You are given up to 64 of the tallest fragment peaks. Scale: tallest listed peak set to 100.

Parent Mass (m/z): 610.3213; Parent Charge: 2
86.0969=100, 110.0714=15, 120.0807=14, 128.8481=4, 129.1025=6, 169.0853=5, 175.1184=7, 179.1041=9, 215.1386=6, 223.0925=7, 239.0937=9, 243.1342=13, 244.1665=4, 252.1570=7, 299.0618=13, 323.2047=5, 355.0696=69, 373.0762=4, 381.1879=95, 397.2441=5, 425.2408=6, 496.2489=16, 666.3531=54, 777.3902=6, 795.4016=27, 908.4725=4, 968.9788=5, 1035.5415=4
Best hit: [Gln->pyro-Glu]-QSILEGLSFSR (99%)
Modified residues: cyclisation to pyroglutamate on the N-terminus
Chemical formula: C54H86N14O18
Backbone bonds with an ion: 5 of 10
Protein match: Constitutive coactivator of PPAR-gamma-like protein 1 (FAM120A, Q6A0A9)
Location: 838-848
Species: Mus musculus
Precursor neutral mass: 1218.628 Da
What each peak is: Imm-L/I (86.0969), y(6) (666.3531), y(7) (795.4016), y(4) (496.2489), Imm-F (120.0807), internal-LE (243.1342), y(1) (175.1184), y(7)-H2O (777.3902), b(4) (425.2408), internal-LE-CO (215.1386), a(4) (397.2441), y(8) (908.4725)

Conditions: The sample derives from Mus musculus. The study asks how Anks3 mediates cilia-dependent polycystin signaling in the kidney. Anks3 was immunoprecipitated from primary kidney cell cultures of an inducible Pkd1 conditional mouse line, with (Pkd1 knockout) or without (wild type) in vitro doxycycline induction, three mice each. The Anks3 interactors and phosphorylation changes were compared by label-free proteomics. Sample conditions: strain: Pkd1 flox/flox; Pax8rtTA; TetOCre; material: primary kidney cell culture; extract: anti-Anks3 immunoprecipitate, 75 kDa gel band. The protein sample was treated with trypsin for digestion. Acquired on Q Exactive Plus.